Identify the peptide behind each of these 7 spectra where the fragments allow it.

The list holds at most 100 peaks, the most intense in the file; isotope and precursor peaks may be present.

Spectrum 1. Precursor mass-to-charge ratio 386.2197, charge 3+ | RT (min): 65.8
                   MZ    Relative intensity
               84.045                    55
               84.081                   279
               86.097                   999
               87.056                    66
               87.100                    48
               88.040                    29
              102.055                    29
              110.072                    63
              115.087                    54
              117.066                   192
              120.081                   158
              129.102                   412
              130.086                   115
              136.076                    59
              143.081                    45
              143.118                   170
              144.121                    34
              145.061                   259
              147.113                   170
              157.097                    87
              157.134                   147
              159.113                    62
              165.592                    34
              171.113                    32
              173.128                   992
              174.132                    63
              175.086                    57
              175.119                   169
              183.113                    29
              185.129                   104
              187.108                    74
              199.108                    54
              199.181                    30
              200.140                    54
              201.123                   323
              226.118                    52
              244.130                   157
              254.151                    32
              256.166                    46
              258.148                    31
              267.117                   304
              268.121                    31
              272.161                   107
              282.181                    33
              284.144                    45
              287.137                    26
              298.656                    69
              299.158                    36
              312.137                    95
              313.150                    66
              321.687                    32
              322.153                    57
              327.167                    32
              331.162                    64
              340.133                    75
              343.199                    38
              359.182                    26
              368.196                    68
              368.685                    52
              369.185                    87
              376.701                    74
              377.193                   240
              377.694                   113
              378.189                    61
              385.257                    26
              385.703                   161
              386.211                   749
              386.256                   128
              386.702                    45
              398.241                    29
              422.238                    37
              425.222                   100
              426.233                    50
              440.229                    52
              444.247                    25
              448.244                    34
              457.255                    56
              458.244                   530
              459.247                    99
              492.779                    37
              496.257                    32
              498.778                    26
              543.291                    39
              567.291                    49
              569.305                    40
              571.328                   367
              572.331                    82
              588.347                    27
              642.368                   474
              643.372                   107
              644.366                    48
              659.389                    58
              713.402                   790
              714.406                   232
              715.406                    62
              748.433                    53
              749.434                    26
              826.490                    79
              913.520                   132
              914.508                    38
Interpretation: not identified

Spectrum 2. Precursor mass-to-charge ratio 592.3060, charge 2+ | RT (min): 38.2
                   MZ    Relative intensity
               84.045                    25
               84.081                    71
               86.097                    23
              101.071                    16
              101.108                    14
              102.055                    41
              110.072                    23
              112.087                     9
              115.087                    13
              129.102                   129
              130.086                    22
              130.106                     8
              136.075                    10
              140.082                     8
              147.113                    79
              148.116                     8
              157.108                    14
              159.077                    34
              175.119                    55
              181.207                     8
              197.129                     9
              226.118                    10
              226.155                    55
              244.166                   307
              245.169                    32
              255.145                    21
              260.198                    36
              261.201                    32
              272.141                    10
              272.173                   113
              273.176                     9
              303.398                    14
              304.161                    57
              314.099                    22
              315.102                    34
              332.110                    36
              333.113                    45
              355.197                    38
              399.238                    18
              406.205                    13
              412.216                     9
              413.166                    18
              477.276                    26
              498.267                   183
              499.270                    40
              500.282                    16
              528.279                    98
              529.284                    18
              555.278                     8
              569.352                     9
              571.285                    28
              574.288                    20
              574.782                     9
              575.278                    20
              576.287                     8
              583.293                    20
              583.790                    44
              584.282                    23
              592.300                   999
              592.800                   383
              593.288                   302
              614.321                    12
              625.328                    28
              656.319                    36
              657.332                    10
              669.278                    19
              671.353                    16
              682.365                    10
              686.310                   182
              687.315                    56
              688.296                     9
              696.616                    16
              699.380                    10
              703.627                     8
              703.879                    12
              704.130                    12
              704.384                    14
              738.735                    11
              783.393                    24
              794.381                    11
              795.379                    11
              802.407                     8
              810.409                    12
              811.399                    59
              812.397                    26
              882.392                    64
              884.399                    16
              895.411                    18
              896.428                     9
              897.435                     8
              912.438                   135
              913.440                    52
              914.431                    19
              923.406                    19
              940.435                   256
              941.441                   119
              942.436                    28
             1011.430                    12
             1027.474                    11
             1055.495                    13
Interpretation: RLEEPE[Carbamidomethyl]EPK
P(correct): 75%
Other candidates: nothing close
Assigned peaks:
mz,ion
592.300,p++
592.800,p++ M+1
244.166,y_2+
940.435,b_7+
912.438,a_7+
129.102,y_1-H2O+
941.441,b_7+ M+1
528.279,b_4+
147.113,y_1+
84.081,immonium K-NH3
811.399,b_6+
304.161,b_5-H2O++
226.155,y_2-H2O+
913.440,a_7+ M+1
583.790,p-NH3++
102.055,immonium E
355.197,y_3-H2O+
656.319,y_5+
245.169,y_2+ M+1
942.436,b_7+ M+2
625.328,b_5+
812.397,b_6+ M+1
84.045,immonium E-H2O
86.097,immonium L/I
130.086,y_1-NH3+
583.293,p-H2O++
923.406,b_7-NH3+
399.238,b_3+
529.284,b_4+ M+1
413.166,internal EPE[Carbamidomethyl]
500.282,a_4+
101.108,immonium K
406.205,b_6++
795.379,b_6-NH3+ M+1
1027.474,y_8+
794.381,b_6-NH3+
112.087,immonium R-NH3
148.116,y_1+ M+1
130.106,y_1-H2O+ M+1

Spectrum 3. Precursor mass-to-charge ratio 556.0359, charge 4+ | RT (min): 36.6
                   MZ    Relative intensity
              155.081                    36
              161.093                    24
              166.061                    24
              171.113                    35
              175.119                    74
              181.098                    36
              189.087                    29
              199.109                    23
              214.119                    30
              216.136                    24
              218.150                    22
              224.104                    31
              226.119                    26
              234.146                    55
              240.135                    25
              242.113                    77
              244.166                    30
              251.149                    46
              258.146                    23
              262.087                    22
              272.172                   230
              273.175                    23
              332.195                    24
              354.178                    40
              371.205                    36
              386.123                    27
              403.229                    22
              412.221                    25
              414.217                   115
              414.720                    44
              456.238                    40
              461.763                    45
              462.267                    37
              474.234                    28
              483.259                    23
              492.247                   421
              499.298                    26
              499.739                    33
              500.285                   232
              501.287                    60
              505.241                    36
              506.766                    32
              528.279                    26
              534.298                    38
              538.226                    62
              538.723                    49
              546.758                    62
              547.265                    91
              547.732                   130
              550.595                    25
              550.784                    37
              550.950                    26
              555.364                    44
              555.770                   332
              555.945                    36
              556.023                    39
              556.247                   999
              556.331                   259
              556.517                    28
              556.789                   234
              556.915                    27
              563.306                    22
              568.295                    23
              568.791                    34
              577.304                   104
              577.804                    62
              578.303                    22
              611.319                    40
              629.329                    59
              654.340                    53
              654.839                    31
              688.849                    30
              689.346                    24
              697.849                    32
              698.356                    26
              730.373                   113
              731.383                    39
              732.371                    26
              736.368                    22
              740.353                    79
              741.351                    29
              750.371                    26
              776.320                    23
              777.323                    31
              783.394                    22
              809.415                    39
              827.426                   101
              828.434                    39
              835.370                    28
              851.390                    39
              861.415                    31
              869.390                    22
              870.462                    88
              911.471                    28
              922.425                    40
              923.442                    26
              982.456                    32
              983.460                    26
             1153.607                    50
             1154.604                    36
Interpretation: KNQKPSQVN[Deamidated]GAPGSPTEPAGQK
P(correct): 95%
Other candidates: nothing close
Modified residues: deamidation on N9 | Calculated mass: 2220.1135 Da | Matched intensity: 28% | Protein: Myb-binding protein 1A (MYBBP1A, Q9BQG0) | Location: 1254-1275
Assigned peaks:
mz,ion
500.285,y_5+
414.217,y_8++
730.373,y_7+
577.304,b_11++
827.426,y_8+
242.113,internal PGS
577.804,b_11++ M+1
501.287,y_5+ M+1
629.329,y_6+
654.340,b_13++
1153.607,b_11+
414.720,y_8++ M+1
354.178,b_3-NH3+
611.319,y_6-H2O+
828.434,y_8+ M+1
731.383,y_7+ M+1
809.415,y_8-H2O+
1154.604,b_11+ M+1
371.205,b_3+
568.791,b_11-NH3++
697.849,b_14++
654.839,b_13++ M+1
224.104,internal PGS-H2O
861.415,b_17++
688.849,b_14-H2O++
698.356,b_14++ M+1
226.119,b_2-NH3+
499.298,b_4+
412.221,internal PSQV
689.346,b_14-H2O++ M+1
332.195,y_3+
258.146,y_2-NH3+
568.295,b_11-H2O++
483.259,y_5-NH3+
578.303,b_11++ M+2
403.229,y_4+

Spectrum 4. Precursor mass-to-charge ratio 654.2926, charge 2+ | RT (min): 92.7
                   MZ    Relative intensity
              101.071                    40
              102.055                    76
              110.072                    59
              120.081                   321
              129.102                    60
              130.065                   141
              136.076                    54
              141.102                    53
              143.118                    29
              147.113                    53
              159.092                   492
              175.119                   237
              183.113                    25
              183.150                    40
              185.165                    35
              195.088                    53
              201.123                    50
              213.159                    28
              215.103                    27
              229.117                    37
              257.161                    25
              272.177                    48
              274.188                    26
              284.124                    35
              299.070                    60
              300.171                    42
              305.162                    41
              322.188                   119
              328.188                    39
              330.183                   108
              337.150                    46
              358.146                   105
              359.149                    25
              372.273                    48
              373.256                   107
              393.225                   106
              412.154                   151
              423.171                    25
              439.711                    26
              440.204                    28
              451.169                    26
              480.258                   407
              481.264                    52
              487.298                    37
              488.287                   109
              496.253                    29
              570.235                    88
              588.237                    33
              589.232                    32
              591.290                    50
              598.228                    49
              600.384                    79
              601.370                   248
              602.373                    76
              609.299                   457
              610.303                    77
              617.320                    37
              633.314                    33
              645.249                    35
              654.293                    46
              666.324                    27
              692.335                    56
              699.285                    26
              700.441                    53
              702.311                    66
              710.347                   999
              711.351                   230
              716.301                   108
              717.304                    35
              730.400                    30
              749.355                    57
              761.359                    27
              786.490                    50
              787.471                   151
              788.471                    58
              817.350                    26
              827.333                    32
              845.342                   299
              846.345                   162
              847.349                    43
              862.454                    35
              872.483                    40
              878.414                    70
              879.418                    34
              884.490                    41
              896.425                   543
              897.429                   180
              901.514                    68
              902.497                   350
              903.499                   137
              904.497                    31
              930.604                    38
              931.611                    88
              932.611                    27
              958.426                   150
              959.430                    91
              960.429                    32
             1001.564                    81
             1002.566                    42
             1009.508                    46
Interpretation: FC[Trioxidation]IWTESAFR
P(correct): 90%
Other candidates: nothing close
Modified residues: trioxidation on C2 | Calculated mass: 1306.5652 Da | Matched intensity: 53% | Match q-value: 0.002 | Protein: Large ribosomal subunit protein uL4 (RPL4, P36578) | Location: 249-258
Assigned peaks:
mz,ion
710.347,y_6+
896.425,y_7+
159.092,immonium W
609.299,y_5+
480.258,y_4+
120.081,immonium F
175.119,y_1+
711.351,y_6+ M+1
897.429,y_7+ M+1
412.154,b_3+
322.188,y_2+
393.225,y_3+
570.235,a_4+
610.303,y_5+ M+1
102.055,immonium E
878.414,y_7-H2O+
299.070,b_2+
692.335,y_6-H2O+
481.264,y_4+ M+1
591.290,y_5-H2O+
598.228,b_4+
272.177,internal IW-CO
654.293,p++
1009.508,y_8+
300.171,internal IW
305.162,y_2-NH3+
879.418,y_7-H2O+ M+1
496.253,y_8-H2O++
440.204,y_7-NH3++
699.285,b_5+
439.711,y_7-H2O++

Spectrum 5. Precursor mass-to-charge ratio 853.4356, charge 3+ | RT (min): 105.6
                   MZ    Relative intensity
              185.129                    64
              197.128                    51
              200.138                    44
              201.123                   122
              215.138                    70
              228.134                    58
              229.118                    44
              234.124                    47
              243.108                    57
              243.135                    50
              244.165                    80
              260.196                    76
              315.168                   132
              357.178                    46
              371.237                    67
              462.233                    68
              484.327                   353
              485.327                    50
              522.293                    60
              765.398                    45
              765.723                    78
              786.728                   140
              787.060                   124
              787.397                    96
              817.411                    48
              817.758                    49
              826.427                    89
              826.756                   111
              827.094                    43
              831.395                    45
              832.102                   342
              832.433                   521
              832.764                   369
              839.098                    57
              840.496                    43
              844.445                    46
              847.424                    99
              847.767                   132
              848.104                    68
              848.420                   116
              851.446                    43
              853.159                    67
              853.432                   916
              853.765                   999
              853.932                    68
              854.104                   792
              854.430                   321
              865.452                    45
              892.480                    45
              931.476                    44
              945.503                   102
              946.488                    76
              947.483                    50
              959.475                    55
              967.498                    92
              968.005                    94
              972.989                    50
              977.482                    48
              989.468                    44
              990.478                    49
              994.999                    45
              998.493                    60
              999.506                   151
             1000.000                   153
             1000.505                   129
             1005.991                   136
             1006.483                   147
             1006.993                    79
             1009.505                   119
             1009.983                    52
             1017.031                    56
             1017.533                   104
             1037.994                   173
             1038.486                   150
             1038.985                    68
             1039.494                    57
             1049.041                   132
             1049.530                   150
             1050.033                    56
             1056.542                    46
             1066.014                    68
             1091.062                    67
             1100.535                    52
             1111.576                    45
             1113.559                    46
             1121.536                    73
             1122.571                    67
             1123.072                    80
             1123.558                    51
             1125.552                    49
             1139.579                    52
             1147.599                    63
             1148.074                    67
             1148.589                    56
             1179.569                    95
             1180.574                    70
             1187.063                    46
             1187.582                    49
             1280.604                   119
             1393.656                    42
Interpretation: SLNFVSTLLQITM[Oxidation]SEQLDLPVR plus a calcium ion in place of two protons (+37.947 Da), site not determined
P(correct): 40%
Other candidates: nothing close
Assigned peaks:
mz,ion
853.765,p+++ M+1
853.432,p+++
854.104,p+++ M+2
832.433,p-CH4SO+++ M+1
832.764,p-CH4SO+++ M+2
484.327,y_4+
832.102,p-CH4SO+++
1000.000,y_17++ M+1
999.506,y_17++
786.728,y_20+++
1049.041,y_18++
315.168,b_3+
1000.505,y_17++ M+2
787.060,y_20+++ M+1
201.123,b_2+
1017.533,y_18-CH4SO++ M+1
847.424,p-H2O+++
787.397,y_20+++ M+2
1179.569,y_20++
968.005,y_17-CH4SO++ M+1
967.498,y_17-CH4SO++
1123.072,y_19++ M+1
462.233,b_4+
371.237,y_3+
1122.571,y_19++
1147.599,y_20-CH4SO++
1017.031,y_18-CH4SO++
485.327,y_4+ M+1
990.478,y_17-H2O++
844.445,b_8-H2O+
1113.559,y_19-H2O++
357.178,internal QLD
989.468,y_8-H2O+
840.496,y_7+

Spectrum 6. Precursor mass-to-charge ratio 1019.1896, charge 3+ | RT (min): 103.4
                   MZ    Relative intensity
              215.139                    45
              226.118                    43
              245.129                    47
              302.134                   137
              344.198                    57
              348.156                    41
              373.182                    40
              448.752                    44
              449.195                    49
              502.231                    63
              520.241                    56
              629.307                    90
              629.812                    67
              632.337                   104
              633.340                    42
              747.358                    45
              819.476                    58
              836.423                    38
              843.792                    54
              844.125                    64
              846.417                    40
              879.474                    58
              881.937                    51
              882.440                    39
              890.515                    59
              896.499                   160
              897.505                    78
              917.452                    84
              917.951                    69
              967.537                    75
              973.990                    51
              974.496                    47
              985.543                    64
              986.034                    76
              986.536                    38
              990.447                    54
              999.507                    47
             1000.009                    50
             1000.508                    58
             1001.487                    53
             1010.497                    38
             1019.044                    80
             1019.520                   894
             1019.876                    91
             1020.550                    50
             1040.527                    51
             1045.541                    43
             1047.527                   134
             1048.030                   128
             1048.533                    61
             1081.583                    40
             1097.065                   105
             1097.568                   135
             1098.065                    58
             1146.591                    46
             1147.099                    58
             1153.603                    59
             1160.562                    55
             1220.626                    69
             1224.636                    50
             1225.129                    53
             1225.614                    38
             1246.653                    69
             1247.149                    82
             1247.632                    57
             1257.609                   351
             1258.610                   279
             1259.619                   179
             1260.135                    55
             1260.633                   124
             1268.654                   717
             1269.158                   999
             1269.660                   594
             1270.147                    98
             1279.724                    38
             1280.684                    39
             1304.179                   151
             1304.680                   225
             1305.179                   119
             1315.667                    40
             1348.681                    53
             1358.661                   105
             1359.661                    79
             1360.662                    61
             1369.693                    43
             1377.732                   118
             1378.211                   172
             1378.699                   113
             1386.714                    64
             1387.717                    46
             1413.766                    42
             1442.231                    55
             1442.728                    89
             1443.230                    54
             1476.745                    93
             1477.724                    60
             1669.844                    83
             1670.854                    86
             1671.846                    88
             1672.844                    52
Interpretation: unassigned

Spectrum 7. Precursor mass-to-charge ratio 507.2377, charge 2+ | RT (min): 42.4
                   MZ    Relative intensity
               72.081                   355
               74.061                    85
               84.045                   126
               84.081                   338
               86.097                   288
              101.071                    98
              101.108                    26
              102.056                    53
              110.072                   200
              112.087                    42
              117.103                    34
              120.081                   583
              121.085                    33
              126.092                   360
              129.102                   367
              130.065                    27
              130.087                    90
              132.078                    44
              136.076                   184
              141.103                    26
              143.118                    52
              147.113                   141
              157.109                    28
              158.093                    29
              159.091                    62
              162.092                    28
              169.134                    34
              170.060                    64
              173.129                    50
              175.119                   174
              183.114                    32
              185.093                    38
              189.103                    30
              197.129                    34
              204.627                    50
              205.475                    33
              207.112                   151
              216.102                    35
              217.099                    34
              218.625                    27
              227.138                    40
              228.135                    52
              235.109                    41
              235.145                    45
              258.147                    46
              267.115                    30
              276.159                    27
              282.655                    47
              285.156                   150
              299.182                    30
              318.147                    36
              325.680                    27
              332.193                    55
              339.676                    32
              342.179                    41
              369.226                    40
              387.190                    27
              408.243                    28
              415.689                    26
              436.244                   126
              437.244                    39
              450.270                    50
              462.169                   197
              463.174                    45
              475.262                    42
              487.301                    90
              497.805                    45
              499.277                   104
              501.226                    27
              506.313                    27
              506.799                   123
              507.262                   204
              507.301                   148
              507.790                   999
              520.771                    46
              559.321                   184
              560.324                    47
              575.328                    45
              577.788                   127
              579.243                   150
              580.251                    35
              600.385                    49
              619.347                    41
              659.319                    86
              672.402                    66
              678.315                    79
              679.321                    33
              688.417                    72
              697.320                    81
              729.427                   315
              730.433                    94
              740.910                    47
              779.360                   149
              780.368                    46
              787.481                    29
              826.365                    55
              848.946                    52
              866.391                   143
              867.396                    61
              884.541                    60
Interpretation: FSTVC[Propionamide]EEK
P(correct): 75%
Other candidates: nothing close
Assigned peaks:
mz,ion
120.081,immonium F
129.102,y_1-H2O+
72.081,immonium V
84.081,immonium K-NH3
207.112,a_2+
579.243,y_4+
779.360,y_6+
866.391,y_7+
147.113,y_1+
84.045,immonium E-H2O
130.087,y_1-NH3+
74.061,immonium T
678.315,y_5+
867.396,y_7+ M+1
102.056,immonium E
258.147,y_2-H2O+
780.368,y_6+ M+1
235.109,b_2+
318.147,b_3-H2O+
580.251,y_4+ M+1
217.099,b_2-H2O+
121.085,immonium F M+1
679.321,y_5+ M+1
387.190,y_3-H2O+
276.159,y_2+
101.108,immonium K

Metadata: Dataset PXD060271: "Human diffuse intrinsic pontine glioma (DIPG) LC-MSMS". organism=Homo sapiens. Protease for the digest: trypsin. Mass spectrometer Q Exactive HF, fragmentation HCD.